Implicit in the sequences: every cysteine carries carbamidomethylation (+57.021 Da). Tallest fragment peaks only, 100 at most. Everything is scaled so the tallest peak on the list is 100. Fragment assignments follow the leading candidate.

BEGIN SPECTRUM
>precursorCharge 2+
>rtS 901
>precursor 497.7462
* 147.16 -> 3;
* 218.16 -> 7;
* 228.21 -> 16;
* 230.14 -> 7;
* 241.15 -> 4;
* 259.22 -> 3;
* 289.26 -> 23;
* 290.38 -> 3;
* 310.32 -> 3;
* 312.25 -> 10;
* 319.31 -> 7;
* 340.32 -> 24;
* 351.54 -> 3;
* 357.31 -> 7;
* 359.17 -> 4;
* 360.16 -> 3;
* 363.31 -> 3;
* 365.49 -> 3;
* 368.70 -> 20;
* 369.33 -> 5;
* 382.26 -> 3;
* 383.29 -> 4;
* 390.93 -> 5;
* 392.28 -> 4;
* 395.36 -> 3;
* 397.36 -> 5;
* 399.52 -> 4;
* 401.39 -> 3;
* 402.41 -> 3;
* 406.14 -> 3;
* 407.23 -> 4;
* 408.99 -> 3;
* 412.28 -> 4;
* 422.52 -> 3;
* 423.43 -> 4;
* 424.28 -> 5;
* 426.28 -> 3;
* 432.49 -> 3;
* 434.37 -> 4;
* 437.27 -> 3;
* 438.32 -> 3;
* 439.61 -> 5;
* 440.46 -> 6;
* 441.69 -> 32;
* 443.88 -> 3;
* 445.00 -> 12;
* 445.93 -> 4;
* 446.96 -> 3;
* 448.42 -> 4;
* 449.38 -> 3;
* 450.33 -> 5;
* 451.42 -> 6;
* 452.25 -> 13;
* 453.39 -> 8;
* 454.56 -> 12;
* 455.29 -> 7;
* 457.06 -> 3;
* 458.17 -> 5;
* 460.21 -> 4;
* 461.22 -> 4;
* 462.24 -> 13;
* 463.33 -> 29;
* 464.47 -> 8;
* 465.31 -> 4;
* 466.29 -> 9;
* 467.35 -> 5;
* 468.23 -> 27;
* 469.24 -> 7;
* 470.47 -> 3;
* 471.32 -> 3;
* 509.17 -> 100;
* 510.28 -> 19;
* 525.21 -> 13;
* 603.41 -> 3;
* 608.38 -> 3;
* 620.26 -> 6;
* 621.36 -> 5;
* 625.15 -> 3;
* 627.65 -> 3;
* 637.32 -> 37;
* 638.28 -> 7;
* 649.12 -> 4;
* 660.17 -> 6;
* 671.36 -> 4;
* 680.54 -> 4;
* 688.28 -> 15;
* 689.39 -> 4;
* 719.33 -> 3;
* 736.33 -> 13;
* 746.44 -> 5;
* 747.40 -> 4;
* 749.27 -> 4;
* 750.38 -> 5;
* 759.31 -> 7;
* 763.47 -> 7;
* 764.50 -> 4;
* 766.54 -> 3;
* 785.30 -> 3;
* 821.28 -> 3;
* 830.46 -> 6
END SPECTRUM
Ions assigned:
y1: 147.16
y2: 218.16
b2-H2O: 241.15
y3: 289.26
y7²⁺: 368.70
y4: 452.25
b4-H2O: 468.23
y5: 509.17
y5 isotope: 510.28
b5-H2O: 525.21
y6-NH3: 620.26
y6: 637.32
y6 isotope: 638.28
b6-H2O: 688.28
b6-H2O isotope: 689.39
y7-NH3: 719.33
y7: 736.33
b7-H2O: 759.31
Peptide: EEVQGYAAK
Estimated confidence: 99%
Modifications: none
Mass error: +1.1 ppm
Matched intensity: 41%
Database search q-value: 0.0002
Observed mass: 993.478 Da
Residues whose order the peaks leave open: none

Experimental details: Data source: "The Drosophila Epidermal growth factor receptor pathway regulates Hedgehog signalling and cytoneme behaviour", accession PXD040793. Derived from Drosophila melanogaster. The peptides come from proteins digested with trypsin. For these measurements the instrument was LTQ Orbitrap Velos and fragmentation was done by CID. Fragment m/z values are accurate only to about 0.5.